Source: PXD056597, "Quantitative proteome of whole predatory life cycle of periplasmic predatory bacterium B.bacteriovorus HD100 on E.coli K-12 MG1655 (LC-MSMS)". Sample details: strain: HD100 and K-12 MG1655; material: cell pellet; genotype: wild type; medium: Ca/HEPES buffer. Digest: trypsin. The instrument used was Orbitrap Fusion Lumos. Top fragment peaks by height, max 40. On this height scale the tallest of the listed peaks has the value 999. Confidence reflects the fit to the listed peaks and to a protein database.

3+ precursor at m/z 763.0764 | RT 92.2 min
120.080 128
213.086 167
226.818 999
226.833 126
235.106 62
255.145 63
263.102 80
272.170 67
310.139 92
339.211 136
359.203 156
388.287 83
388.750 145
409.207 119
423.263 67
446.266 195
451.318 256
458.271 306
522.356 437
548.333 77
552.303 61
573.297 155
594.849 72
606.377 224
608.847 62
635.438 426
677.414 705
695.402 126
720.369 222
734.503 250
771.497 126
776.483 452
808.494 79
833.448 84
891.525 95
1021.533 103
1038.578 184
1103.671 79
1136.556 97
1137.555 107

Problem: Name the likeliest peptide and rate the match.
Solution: [TMTpro]-TSLAVFDLDSTLFDVSPR
Confidence in the match: 99%
Other possibilities: n/a

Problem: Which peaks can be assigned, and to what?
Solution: Imm-F = 120.080 | y2-NH3 = 255.145 | y2 = 272.170 | y3 = 359.203 | y4 = 458.271 | y5 = 573.297 | b3 = 606.377 | b4 = 677.414 | y6 = 720.369 | b5 = 776.483 | y7 = 833.448 | y9 = 1021.533 | b7 = 1038.578 | y10 = 1136.556 | y10+i = 1137.555

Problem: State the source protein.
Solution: HAD family hydrolase (Bd3106, Q6MIP5), residues 21 to 38.

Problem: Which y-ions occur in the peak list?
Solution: y2, y3, y4, y5, y6, y7, y9 and y10.

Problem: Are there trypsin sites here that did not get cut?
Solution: None.

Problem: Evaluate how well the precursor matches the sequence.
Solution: Calculation gives m/z 763.0762, hence an error of +0.2 ppm.